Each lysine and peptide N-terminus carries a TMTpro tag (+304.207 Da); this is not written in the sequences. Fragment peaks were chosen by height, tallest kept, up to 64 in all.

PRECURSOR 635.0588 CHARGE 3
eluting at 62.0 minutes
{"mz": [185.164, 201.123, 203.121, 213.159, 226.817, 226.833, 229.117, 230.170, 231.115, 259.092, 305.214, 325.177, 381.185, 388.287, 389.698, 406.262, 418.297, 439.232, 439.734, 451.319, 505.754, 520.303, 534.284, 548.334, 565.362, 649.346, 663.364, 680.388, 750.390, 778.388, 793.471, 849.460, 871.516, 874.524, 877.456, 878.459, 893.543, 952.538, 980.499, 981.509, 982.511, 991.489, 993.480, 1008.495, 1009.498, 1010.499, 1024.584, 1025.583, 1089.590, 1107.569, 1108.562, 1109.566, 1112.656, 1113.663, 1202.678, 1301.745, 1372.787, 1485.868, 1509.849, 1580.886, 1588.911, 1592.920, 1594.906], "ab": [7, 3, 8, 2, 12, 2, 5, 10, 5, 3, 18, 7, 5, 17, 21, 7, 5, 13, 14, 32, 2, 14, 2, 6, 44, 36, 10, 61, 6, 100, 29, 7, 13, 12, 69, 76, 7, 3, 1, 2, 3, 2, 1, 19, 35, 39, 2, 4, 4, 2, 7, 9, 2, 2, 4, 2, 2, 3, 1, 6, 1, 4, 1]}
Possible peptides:
1. IIAVIHSEKER, probable, 90%
Formula: C73[13C]14H149N19[15N]4O23
Error: -0.1 ppm
Bonds covered: 6 of 10
Neutral mass: 1902.155 Da
Stretches of unproven order: S7-R11
Ions assigned:
mz,ion
305.21,cleaved tag
418.30,b1+
1202.68,y7+
1089.59,y6+
1485.87,y10+
952.54,y5+
1372.79,y9+
1301.75,y8+
Probably mixed in: TNEEVMVIDNK [z=3] - y1+ 451.32, b2+ 520.30, y2+ 565.36, b3+ 649.35, y3+ 680.39, b4+ 778.39, y4+ 793.47, b5+ 877.46, b6+ 1008.50, b7+ 1107.57

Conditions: Protein cleavage by trypsin. Mass spectrometer used: Orbitrap Fusion Lumos.